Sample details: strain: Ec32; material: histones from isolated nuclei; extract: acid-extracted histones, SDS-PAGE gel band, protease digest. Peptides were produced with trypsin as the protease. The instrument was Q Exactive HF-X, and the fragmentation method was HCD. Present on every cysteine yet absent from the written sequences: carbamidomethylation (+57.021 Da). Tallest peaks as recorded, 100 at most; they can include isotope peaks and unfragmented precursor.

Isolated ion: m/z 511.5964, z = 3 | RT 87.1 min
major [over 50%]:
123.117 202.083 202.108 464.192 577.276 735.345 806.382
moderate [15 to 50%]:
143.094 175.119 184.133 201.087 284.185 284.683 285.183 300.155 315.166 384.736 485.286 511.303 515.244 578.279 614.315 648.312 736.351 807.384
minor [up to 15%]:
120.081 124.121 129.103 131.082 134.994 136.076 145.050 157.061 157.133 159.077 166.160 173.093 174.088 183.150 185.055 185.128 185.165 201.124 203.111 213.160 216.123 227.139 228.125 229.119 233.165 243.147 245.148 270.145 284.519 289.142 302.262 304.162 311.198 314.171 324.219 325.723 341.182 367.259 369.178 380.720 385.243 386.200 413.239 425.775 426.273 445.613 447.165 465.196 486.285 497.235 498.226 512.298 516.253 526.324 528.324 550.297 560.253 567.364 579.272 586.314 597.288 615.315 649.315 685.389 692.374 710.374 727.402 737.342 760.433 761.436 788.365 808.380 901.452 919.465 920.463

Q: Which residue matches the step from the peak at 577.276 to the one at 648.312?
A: The spacing comes out at 71.036. That corresponds to alanine (A), residue mass 71.037.

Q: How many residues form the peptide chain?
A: 14 residues long.

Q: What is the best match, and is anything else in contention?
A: SNIAEVLASALCER - near certain

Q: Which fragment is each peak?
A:
y1	175.119
y2	304.162
y3	464.192
y4	577.276
y4++	289.142
y5	648.312
y6	735.345
y7	806.382
y8	919.465
b2	202.083
b3	315.166
b4	386.200
b5	515.244
b6	614.315
b7	727.402
y3-NH3	447.165
y4-NH3	560.253
y7-H2O	788.365
y8-H2O	901.452
b2-NH3	185.055
b4-NH3	369.178
b5-H2O	497.235
b6-NH3	597.288
b7-NH3	710.374
a2	174.088
internal-AS-CO	131.082
internal-IA-CO	157.133
internal-AS	159.077
internal-AE-CO	173.093
internal-IA	185.128
internal-VL-CO	185.165
internal-AE	201.087
internal-EV-CO	201.124
internal-VL	213.160
internal-EV	229.119
internal-AEV	300.155
internal-IAE	314.171
internal-IAEV	413.239
y3 isotope	465.196
b5 isotope	516.253
y4 isotope	578.279
b6 isotope	615.315
y5 isotope	649.315
y6 isotope	736.351
y7 isotope	807.384
y7 2nd isotope	808.380
y8 isotope	920.463

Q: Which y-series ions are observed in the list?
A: y1, y2, y3, y4, y5, y6, y7 and y8.

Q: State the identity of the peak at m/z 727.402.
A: The m/z 727.402 peak is b7, meaning the first 7 residues (SNIAEVL), charge 1+.